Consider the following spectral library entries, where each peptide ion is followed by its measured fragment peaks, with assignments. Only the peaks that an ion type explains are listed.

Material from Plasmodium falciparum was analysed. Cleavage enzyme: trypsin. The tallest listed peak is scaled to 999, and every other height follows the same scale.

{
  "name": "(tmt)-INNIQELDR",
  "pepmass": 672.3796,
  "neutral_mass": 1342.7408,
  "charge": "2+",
  "mz": [175.119, 230.170, 571.339, 1001.499, 684.422, 941.523, 1169.628, 315.259, 343.254, 812.481, 403.229, 663.863, 273.119, 158.092, 656.428, 457.297, 112.087, 258.108, 887.456, 101.071, 773.414, 984.471, 660.330, 1054.610, 229.093, 913.530, 290.146, 386.203, 543.343, 342.177, 663.371, 532.272, 870.428, 1152.607, 924.497, 371.191, 157.108, 102.055, 643.301, 784.486, 229.118, 240.097],
  "relInt": [999, 813, 353, 293, 267, 235, 221, 218, 184, 176, 173, 156, 124, 119, 109, 103, 79, 76, 72, 63, 60, 54, 54, 52, 48, 48, 48, 48, 47, 47, 44, 43, 41, 35, 35, 32, 30, 30, 29, 29, 26, 23],
  "assignment": ["y1", "intact tag", "b3", "y8", "b4", "b6", "b8", "a1", "b1", "b5", "y3", "precursor-NH3²⁺", "y2-NH3", "y1-NH3", "a4", "b2", "imm R-NH3", "int QE", "y7", "imm Q", "y6", "y8-NH3", "y5", "b7", "int NN", "a6", "y2", "y3-NH3", "a3", "int NNI", "precursor-H2O²⁺", "y4", "y7-NH3", "b8-NH3", "b6-NH3", "int IQE", "y1-H2O", "imm E", "y5-NH3", "a5", "int LD", "int QE-H2O"]
}
Estimated probability: 0.99

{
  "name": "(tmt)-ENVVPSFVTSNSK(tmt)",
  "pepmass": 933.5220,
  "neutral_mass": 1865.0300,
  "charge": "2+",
  "mz": [230.170, 1195.650, 572.323, 671.391, 544.328, 473.255, 376.275, 765.429, 359.212, 1294.719, 664.380, 643.397, 463.306, 577.349, 925.009, 331.217, 1177.639, 1011.559, 864.494, 924.512, 1101.607, 1178.617, 120.081, 1098.591, 445.259, 1507.825, 332.160, 1393.781, 1002.543, 837.460, 768.438, 214.118, 1403.730],
  "relInt": [999, 998, 844, 804, 444, 392, 355, 219, 202, 183, 146, 137, 137, 135, 122, 114, 88, 80, 67, 65, 63, 57, 55, 53, 49, 43, 32, 23, 21, 20, 19, 19, 18],
  "assignment": ["intact tag", "y9", "b3", "b4", "a3", "b2", "y1", "y5", "b1", "y10", "y4", "a4", "y2", "y3", "precursor-NH3²⁺", "a1", "y9-H2O", "y7", "y6", "precursor-H2O²⁺", "b8", "y9-NH3", "imm F", "y8", "a2", "y12", "int PSF", "y11", "b7", "b6-H2O", "b5", "int NV", "b11"]
}
Estimated probability: 0.99

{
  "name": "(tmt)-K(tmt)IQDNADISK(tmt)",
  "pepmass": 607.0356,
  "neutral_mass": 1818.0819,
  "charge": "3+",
  "mz": [622.355, 472.302, 230.170, 463.307, 576.391, 601.359, 376.275, 529.323, 876.496, 691.418, 414.788, 564.842, 294.217, 1243.703, 613.841, 350.759, 762.454, 678.896, 587.427, 601.030, 991.526, 943.599, 722.414, 1232.666, 1119.584],
  "relInt": [999, 922, 888, 434, 430, 317, 301, 289, 234, 210, 199, 145, 144, 119, 108, 105, 102, 96, 87, 72, 70, 70, 59, 56, 55],
  "assignment": ["b7²⁺", "b4²⁺", "intact tag", "y2", "y3", "precursor-NH3³⁺", "y1", "b5²⁺", "y6", "y4", "b3²⁺", "b6²⁺", "b1²⁺", "b7", "b7-NH3²⁺", "b2²⁺", "y5", "b8²⁺", "b1", "precursor-H2O³⁺", "y7", "b4", "b9²⁺", "y9", "y8"]
}
Estimated probability: 0.99

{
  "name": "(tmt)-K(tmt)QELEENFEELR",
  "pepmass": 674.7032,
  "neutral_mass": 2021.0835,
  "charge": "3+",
  "mz": [230.170, 288.202, 175.119, 665.373, 422.768, 867.950, 608.352, 543.831, 803.429, 738.908, 120.081, 158.092, 669.027, 102.055, 479.310, 936.439, 294.217, 1178.566, 417.245, 1065.483, 807.394, 358.246, 271.176, 668.698, 112.087, 1307.614],
  "relInt": [999, 862, 798, 736, 599, 440, 434, 394, 393, 348, 296, 242, 210, 176, 168, 165, 165, 160, 149, 145, 136, 120, 114, 108, 106, 91],
  "assignment": ["intact tag", "y2", "y1", "b7²⁺", "b3²⁺", "b10²⁺", "b6²⁺", "b5²⁺", "b9²⁺", "b8²⁺", "imm F", "y1-NH3", "precursor-NH3³⁺", "imm E", "b4²⁺", "y7", "b1²⁺", "y9", "y3", "y8", "y6", "b2²⁺", "y2-NH3", "precursor-H2O³⁺", "imm R-NH3", "y10"]
}
Estimated probability: 0.99

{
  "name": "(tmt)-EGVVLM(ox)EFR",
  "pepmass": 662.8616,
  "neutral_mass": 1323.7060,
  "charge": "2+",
  "mz": [630.860, 230.170, 322.187, 175.119, 614.370, 515.302, 939.531, 727.454, 120.081, 586.375, 487.307, 810.490, 305.160, 158.092, 902.507, 359.212, 699.458, 331.217, 112.087, 416.234, 746.419, 102.055, 534.269],
  "relInt": [999, 238, 228, 156, 128, 99, 95, 84, 67, 62, 61, 58, 53, 52, 47, 46, 29, 29, 28, 25, 23, 19, 19],
  "assignment": ["precursor-CH4SO²⁺", "intact tag", "y2", "y1", "b4", "b3", "b7-CH4SO", "b5", "imm F", "a4", "a3", "b6-CH4SO", "y2-NH3", "y1-NH3", "y8-CH4SO", "b1", "a5", "a1", "imm R-NH3", "b2", "y6-CH4SO", "imm E", "y4-CH4SO"]
}
Estimated probability: 0.99